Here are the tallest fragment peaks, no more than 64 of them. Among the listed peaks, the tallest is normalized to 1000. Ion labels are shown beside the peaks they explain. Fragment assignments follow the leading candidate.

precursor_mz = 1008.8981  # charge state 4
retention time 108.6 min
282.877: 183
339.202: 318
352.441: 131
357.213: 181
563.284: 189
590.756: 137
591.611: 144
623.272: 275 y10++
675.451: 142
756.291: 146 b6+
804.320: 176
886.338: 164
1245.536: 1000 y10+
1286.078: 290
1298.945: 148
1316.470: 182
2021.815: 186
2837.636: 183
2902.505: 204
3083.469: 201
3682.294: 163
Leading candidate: HC[Carbamidomethyl]NALC[Carbamidomethyl]EESC[Carbamidomethyl]AC[Carbamidomethyl]DEGYILSGDSC[Carbamidomethyl]VPFSQC[Carbamidomethyl]GC[Carbamidomethyl]VYK, low
Observed mass: 4031.563 Da

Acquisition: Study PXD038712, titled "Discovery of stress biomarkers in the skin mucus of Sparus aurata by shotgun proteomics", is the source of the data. Organism(s): Sparus aurata. Recorded for this sample: material: skin mucus; treatment: hypoxia. The proteins underwent trypsin digestion. Analysis was carried out on Q Exactive.